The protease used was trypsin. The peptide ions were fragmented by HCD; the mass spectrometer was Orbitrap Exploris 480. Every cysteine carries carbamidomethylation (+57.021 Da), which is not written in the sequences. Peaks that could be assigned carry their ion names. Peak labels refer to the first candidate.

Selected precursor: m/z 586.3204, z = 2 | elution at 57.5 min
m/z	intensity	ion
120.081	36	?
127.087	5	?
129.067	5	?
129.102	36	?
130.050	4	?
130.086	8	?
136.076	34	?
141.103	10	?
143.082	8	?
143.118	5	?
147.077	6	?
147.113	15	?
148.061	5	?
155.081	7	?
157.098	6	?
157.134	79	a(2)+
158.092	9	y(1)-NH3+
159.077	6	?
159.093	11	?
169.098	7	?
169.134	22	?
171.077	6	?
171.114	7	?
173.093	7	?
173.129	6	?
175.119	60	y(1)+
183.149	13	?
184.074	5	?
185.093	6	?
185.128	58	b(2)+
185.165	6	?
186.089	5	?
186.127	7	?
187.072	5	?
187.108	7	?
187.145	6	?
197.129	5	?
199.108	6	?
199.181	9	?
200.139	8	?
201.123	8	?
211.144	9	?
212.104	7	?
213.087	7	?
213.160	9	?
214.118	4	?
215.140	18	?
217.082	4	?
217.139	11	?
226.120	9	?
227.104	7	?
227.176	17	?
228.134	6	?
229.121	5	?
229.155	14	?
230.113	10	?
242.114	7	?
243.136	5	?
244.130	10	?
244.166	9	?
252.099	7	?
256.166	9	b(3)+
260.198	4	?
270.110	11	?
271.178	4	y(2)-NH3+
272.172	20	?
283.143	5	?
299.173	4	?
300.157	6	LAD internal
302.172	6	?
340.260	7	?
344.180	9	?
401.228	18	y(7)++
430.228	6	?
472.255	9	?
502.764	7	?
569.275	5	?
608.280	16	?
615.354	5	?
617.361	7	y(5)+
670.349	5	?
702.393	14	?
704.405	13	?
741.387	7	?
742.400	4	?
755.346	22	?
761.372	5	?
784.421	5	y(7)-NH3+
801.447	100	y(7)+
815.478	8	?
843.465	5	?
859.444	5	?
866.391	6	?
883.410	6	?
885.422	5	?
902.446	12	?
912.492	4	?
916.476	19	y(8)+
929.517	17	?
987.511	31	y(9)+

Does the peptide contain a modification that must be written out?
Nope.

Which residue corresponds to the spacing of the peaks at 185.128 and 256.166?
The spacing of 71.038 matches alanine (A), whose residue mass is 71.037.

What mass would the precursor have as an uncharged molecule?
In daltons, 1170.626, from (m/z − 1.00728) × 2.

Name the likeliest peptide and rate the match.
1) ALADPSSELLR, 99%